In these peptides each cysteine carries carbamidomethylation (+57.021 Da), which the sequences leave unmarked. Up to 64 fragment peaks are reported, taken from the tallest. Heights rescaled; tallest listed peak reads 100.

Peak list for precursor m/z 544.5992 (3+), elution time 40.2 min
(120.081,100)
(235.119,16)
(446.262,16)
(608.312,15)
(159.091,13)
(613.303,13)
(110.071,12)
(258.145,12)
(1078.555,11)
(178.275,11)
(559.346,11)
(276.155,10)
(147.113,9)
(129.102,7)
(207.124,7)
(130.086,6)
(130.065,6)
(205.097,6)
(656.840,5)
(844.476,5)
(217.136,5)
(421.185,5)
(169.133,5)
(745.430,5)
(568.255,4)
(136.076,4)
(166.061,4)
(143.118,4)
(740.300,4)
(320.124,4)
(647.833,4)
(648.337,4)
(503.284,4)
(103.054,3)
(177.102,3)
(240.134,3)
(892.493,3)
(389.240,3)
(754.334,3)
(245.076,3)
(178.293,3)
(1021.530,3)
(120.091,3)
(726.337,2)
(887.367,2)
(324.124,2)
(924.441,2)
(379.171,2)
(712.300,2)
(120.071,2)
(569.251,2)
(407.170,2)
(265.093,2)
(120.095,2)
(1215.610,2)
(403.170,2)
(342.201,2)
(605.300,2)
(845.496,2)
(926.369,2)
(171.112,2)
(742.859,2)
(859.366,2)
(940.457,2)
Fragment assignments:
ion	m/z
y1	147.113
y2	276.155
y3	389.240
y4	446.262
y5	559.346
y6	745.430
y7	892.493
y8	1021.530
y9	1078.555
y10	1215.610
y10²⁺	608.312
y11²⁺	656.840
y13²⁺	742.859
b2	205.097
b3	320.124
b7	740.300
b8	887.367
y1-H2O	129.102
y1-NH3	130.086
y2-H2O	258.145
y11-H2O²⁺	647.833
a2	177.102
a7	712.300
int. LG-CO	143.118
int. LG	171.112
int. PH-CO	207.124
int. PH	235.119
int. GDPH	407.170
int. PHGE	421.185
int. PHGEF	568.255
int. PHGEFW	754.334
imm. H	110.071
imm. F	120.081
imm. W	159.091
y11-H2O²⁺+i	648.337
Match: FGDPHGEFWLGLEK (very strong)
Calculated mass: 1630.7780 Da
Explained intensity: 76%
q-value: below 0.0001
Source protein: Angiopoietin-related protein 4 (ANGPTL4, Q9BY76)
Location: 248-261
Precursor neutral mass: 1630.776 Da

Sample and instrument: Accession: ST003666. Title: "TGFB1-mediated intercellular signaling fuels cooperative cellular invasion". Derived from Homo sapiens. The sample: material: conditioned medium; strain: leader subpopulation. Digest: trypsin. The measurements used Thermo Orbitrap Fusion Lumos Tribrid as the mass spectrometer and HCD for fragmentation.